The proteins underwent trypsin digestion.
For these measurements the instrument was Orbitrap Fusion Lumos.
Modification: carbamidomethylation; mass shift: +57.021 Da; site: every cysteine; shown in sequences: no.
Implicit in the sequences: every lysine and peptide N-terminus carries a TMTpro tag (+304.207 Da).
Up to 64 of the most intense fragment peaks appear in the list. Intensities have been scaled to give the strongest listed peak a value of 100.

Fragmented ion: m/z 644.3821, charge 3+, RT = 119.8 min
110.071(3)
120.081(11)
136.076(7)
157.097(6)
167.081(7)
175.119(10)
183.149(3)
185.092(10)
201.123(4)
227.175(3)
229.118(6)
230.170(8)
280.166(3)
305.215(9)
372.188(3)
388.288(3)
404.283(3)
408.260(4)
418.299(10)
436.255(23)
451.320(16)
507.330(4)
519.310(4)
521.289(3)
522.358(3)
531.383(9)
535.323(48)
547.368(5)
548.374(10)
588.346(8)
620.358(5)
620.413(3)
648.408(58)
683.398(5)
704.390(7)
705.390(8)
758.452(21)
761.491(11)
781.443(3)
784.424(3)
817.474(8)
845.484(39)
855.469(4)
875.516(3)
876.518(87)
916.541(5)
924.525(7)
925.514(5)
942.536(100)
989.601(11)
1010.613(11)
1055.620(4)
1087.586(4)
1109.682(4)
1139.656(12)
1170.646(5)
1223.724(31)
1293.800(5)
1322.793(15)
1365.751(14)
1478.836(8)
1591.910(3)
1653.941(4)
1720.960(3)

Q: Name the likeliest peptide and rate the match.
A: MVLLDLPSIGSQVVR
P(correct): 0.99

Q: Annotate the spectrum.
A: y1 = 175.12; y5 = 588.35; y7 = 758.45; y8 = 845.48; y9 = 942.54; y10 = 1055.62; y11 = 1170.65; b1 = 436.26; b2 = 535.32; b3 = 648.41; b4 = 761.49; b5 = 876.52; b6 = 989.60; y9-H2O = 924.53; y9-NH3 = 925.51; y10-H2O^2 = 519.31; a1 = 408.26; a2 = 507.33; a3 = 620.41; int PS-CO = 157.10; int PS-H2O = 167.08; int PS = 185.09; int SI = 201.12; int LL = 227.18; int LD = 229.12; int GSQV = 372.19; whole tag = 305.22